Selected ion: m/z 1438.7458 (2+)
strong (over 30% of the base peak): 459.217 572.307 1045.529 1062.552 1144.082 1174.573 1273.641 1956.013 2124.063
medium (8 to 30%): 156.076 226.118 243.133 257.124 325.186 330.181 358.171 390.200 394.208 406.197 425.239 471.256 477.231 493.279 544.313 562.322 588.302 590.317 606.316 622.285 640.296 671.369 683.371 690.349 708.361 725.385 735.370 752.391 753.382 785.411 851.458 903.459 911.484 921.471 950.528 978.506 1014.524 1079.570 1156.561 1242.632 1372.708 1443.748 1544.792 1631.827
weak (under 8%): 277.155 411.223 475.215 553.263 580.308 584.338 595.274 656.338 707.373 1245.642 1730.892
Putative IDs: {"LEFSIYPAPQVSTAVVEPYNSILTTH": "99%"}
Monoisotopic mass: 2875.4644 Da
Error: +4.4 ppm
Backbone bonds with an ion: 21 of 25
Precursor neutral mass: 2875.477 Da
Residues the ladder does not order: L1-E2, P7-A8, P9-Q10, P18-Y19
Fragment annotation: y1 at 156.08, y2 at 257.12, y3 at 358.17, y4 at 471.26, y5 at 584.34, y6 at 671.37, y7 at 785.41, y9 at 1045.53, y10 at 1174.57, y11 at 1273.64, y12 at 1372.71, y13 at 1443.75, y14 at 1544.79, y15 at 1631.83, y16 at 1730.89, y18 at 1956.01, y18++ at 978.51, y20++ at 1062.55, y21++ at 1144.08, b2 at 243.13, b3 at 390.20, b4 at 477.23, b5 at 590.32, b6 at 753.38, b8 at 921.47, b11 at 1245.64, y10-H2O at 1156.56, b5-H2O at 572.31, b6-H2O at 735.37, b8-H2O at 903.46, a5 at 562.32, a6 at 725.39, internal PQ at 226.12, internal IY at 277.16, internal PQV at 325.19, internal PAPQ at 394.21, internal VVEP at 425.24, internal PAPQV at 493.28, internal PAPQVS at 580.31

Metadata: Source species: Homo sapiens. Recorded for this sample: material: prostate tissue, FFPE radical prostatectomy; extract: whole cell protein extract, FASP digest; method: super-SILAC spike-in, SAX fractionation, Q Exactive. Fragmentation was carried out by HCD.